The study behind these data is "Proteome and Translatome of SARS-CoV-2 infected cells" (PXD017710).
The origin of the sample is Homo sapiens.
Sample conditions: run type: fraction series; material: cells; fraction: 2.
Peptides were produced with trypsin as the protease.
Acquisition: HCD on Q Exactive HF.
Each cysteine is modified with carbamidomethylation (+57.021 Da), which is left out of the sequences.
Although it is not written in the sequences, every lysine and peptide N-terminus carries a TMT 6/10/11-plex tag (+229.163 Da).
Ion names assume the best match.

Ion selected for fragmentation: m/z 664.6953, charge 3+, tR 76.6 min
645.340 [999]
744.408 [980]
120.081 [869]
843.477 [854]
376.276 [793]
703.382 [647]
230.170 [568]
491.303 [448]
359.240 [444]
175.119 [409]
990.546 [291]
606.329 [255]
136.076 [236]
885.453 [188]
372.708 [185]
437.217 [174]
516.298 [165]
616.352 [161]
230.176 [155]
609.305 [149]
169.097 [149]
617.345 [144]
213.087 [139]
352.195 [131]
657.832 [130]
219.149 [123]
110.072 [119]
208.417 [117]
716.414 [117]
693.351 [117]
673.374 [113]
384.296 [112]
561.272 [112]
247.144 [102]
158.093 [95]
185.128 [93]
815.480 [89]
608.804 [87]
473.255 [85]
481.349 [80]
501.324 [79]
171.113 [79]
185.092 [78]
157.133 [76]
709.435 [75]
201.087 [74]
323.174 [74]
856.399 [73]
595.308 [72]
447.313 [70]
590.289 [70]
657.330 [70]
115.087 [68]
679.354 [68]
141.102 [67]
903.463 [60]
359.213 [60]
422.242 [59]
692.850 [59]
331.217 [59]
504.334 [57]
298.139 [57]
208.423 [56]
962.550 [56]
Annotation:
  376.28 y1
  491.30 y2
  606.33 y3
  703.38 y4
  352.20 y4^2
  903.46 y6
  331.22 b1
  516.30 b3
  645.34 b4
  744.41 b5
  843.48 b6
  990.55 b7
  885.45 y6-H2O
  617.35 a4
  716.41 a5
  815.48 a6
  962.55 a7
  171.11 int VA
  185.09 int PD-CO
  201.09 int AE
  213.09 int PD
  219.15 int VF-CO
  247.14 int VF
  298.14 int AEP
  120.08 immonium F
  230.17 tag ion
Ranked matches:
1) TGQEVVFVAEPDN[Deamidated]K [99%]
Chemical formula: C83[13C]8H144N18[15N]2O29; Theoretical neutral mass: 1991.0617 Da; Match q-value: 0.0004; Source protein: Dolichyl-diphosphooligosaccharide--protein glycosyltransferase subunit 2 (RPN2, P04844); Residues: 443-456; Protein's organism: Homo sapiens; Measured neutral mass: 1991.064 Da; Order not shown by the fragments: G2-Q3, A9-E10